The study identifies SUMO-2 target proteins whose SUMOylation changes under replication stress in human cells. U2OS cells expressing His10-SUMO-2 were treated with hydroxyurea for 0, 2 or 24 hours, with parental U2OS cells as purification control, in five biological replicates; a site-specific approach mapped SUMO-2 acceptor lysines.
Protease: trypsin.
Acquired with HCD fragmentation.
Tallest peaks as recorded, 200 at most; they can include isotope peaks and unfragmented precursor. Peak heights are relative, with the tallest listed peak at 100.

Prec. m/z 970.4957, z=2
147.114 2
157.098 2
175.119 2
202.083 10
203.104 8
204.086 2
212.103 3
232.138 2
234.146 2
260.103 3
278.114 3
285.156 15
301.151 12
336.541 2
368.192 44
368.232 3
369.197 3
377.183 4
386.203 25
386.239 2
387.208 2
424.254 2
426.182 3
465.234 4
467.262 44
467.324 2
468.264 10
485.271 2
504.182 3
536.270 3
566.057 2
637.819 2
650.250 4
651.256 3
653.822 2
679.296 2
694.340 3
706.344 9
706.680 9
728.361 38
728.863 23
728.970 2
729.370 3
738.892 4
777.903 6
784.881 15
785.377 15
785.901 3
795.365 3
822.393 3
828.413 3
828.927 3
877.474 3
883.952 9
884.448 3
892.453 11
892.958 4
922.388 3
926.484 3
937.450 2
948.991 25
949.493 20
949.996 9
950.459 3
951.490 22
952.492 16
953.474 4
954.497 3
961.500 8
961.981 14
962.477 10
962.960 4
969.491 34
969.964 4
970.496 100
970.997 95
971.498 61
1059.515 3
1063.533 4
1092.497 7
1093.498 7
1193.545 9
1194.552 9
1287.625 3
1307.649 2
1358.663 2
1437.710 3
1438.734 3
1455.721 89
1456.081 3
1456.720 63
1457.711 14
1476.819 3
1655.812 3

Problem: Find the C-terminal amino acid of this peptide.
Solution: The residue is lysine (K).

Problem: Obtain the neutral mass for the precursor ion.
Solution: Result 1938.977 Da; calc: (m/z − 1.00728) × 2.

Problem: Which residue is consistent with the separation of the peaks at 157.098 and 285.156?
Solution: The match is glutamine (Q): gap 128.058, residue mass 128.059.

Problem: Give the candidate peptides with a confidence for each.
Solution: [Carbamyl]-IQTVPASHLQQGTASGSSK
Est. probability: 99%
Not ruled out: none

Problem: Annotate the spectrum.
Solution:
| m/z | ion |
|---|---|
| 147.114 | y1 |
| 157.098 | b1 |
| 234.146 | y2 |
| 285.156 | b2 |
| 368.192 | b3-H2O |
| 369.197 | b3-H2O isotope |
| 386.203 | b3 |
| 387.208 | b3 isotope |
| 465.234 | y5 |
| 467.262 | b4-H2O |
| 468.264 | b4-H2O isotope |
| 485.271 | b4 |
| 536.270 | y6 |
| 694.340 | y8 |
| 728.361 | y15 2+ |
| 728.863 | y15 2+ isotope |
| 729.370 | y15 2+ 2nd isotope |
| 777.903 | y16 2+ |
| 822.393 | y9 |
| 828.413 | y17 2+ |
| 883.952 | y18-NH3 2+ |
| 884.448 | y18-NH3 2+ isotope |
| 892.453 | y18 2+ |
| 892.958 | y18 2+ isotope |
| 950.459 | y10 |
| 961.500 | parent-H2O 2+ |
| 961.981 | parent-NH3 2+ |
| 962.477 | parent-NH3 2+ isotope |
| 970.496 | parent 2+ |
| 970.997 | parent 2+ isotope |
| 971.498 | parent 2+ 2nd isotope |
| 1063.533 | y11 |
| 1287.625 | y13 |
| 1358.663 | y14 |
| 1437.710 | y15-H2O |
| 1455.721 | y15 |
| 1456.720 | y15 isotope |
| 1457.711 | y15 2nd isotope |
| 1655.812 | y17 |

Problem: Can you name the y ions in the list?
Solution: y1, y2, y5, y6, y8, y9, y10, y11, y13, y14, y15, y16, y17 and y18.

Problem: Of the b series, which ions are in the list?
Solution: b1, b2, b3 and b4.

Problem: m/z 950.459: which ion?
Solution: The ion y10 gives the peak at m/z 950.459; it corresponds to the last 10 residues (QQGTASGSSK), charge 1+.

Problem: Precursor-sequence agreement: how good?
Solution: The m/z calculates to 970.4952, so the error is +0.5 ppm.